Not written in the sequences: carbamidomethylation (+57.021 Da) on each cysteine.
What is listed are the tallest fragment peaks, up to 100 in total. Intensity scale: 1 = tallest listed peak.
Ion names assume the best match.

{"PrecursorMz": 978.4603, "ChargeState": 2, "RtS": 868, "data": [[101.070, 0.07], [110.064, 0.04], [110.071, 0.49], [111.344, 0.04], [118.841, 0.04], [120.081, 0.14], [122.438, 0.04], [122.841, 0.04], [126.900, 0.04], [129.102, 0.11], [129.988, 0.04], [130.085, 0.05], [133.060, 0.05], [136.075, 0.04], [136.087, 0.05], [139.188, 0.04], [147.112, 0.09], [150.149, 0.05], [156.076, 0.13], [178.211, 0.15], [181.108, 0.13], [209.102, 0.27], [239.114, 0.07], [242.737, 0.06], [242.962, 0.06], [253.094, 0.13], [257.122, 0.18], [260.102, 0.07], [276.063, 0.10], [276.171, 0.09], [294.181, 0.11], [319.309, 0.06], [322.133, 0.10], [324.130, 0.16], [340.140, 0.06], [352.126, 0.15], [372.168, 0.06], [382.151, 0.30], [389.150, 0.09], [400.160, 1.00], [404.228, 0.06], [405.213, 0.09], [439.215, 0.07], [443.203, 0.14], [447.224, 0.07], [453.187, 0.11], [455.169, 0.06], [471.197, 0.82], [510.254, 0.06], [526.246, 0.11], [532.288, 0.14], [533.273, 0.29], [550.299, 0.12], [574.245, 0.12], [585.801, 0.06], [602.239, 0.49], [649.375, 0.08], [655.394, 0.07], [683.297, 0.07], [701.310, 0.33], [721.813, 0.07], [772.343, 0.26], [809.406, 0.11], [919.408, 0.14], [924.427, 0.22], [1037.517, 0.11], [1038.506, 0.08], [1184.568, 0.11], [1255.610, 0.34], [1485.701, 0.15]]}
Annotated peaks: 147.112 -> y1 +K, 294.181 -> y2 +F, 550.299 -> y4 +QQ, 649.375 -> y5 +V, 809.406 -> y6 +C, 924.427 -> y7 +D, 1037.517 -> y8 +L, 1184.568 -> y9 +F, 1255.610 -> y10 +A, 1485.701 -> y12 +MV, 400.160 -> b3 +FDH, 471.197 -> b4 +A, 602.239 -> b5 +M, 701.310 -> b6 +V, 772.343 -> b7 +A, 919.408 -> b8 +F, 129.102 -> y1-H2O, 130.085 -> y1-NH3, 276.171 -> y2-H2O, 404.228 -> y3-H2O, 405.213 -> y3-NH3, 532.288 -> y4-H2O, 533.273 -> y4-NH3, 510.254 -> y8-H2O 2+, 382.151 -> b3-H2O, 453.187 -> b4-H2O, 683.297 -> b6-H2O, 372.168 -> a3, 443.203 -> a4, 574.245 -> a5, 181.108 -> internal HA-CO, 209.102 -> internal HA, 253.094 -> internal DH, 257.122 -> internal QQ, 276.063 -> internal DC, 324.130 -> internal DHA, 389.150 -> internal LDC, 439.215 -> internal HAMV, 447.224 -> internal AFLD, 455.169 -> internal DHAM, 101.070 -> imm. Q, 110.071 -> imm. H, 120.081 -> imm. F
Proposed peptide: FDHAMVAFLDCVQQFK
Confidence in the match: high, 99%
Mods: only the fixed ones
Molecular formula: C89H130N22O24S2
Intensity explained: 82%

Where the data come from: The peptides come from proteins digested with trypsin. Measurements were performed with Orbitrap Fusion Lumos as the instrument.